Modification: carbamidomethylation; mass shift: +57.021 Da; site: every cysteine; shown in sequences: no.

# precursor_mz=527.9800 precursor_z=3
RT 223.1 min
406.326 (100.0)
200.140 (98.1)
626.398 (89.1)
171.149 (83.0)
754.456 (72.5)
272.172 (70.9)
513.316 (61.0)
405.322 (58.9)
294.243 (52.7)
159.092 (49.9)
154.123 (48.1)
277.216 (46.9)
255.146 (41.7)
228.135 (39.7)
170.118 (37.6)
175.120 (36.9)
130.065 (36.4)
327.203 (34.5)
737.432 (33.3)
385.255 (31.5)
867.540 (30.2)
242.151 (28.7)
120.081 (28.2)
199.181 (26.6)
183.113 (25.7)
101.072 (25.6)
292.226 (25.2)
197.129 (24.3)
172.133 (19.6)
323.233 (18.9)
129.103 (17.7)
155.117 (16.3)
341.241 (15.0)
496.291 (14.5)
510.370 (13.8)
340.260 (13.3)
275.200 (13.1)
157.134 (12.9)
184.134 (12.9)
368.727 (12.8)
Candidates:
- NLVTTWLQLQIPR	high
PTMs: none
Backbone bonds with an ion: 9 of 12
Protein match: Proteasome activator complex subunit 1 (PSME1, Q06323)
Position in protein: 129-141
Protein's organism: Homo sapiens
Observed mass: 1580.918 Da
Peak assignments: 200.140 a2+, 626.398 y5+, 754.456 y6+, 272.172 y2+, 513.316 y4+, 159.092 immonium W, 255.146 y2-NH3+, 228.135 b2+, 175.120 y1+, 327.203 b3+, 737.432 y6-NH3+, 385.255 y3+, 867.540 y7+, 242.151 int. LQ, 101.072 immonium Q, 496.291 y4-NH3+

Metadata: Organism(s): Homo sapiens. Sample conditions: material: peripheral blood mononuclear cells; treatment: inflammatory stimulation plus dexamethasone; extract: cytoplasmic proteins. MS/MS fragmentation: HCD.